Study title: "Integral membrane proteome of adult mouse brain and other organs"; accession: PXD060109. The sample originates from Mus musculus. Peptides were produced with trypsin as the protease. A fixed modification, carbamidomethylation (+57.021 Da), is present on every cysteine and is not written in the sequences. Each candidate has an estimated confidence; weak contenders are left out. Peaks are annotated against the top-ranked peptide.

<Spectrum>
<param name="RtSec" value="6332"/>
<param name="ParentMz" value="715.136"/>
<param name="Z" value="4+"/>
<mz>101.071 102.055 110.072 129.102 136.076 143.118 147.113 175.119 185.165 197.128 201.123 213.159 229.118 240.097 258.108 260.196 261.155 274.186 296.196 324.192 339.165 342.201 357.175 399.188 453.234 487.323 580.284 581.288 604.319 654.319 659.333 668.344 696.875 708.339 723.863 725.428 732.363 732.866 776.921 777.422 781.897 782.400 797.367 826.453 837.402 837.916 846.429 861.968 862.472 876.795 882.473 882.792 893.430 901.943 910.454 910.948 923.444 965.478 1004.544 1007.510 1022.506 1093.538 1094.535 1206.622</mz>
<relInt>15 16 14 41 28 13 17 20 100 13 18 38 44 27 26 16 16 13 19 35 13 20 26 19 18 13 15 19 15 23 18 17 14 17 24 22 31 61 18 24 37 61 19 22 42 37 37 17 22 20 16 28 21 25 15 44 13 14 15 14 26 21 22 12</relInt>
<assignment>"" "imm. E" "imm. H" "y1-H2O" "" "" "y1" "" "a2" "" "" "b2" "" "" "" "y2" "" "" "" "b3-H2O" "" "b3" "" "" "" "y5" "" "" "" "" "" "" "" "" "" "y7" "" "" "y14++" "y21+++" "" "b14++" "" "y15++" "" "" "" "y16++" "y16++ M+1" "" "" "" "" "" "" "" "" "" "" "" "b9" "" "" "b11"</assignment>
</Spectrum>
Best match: VIEVSHWGNIAVEENVDLKHTGAVLK
Probability correct: 90%
Mods: none
Share of listed intensity explained: 34%
Bonds covered: 12 of 25
Source protein: Dolichyl-diphosphooligosaccharide--protein glycosyltransferase subunit 1 (Rpn1, Q91YQ5)
Protein positions: 234-259
Taxon: Mus musculus
Precursor neutral mass: 2856.515 Da
Order not fixed by the main ion series: V1-I2, V4-S5, H6-N9, N15-K19, H20-T21, G22-V24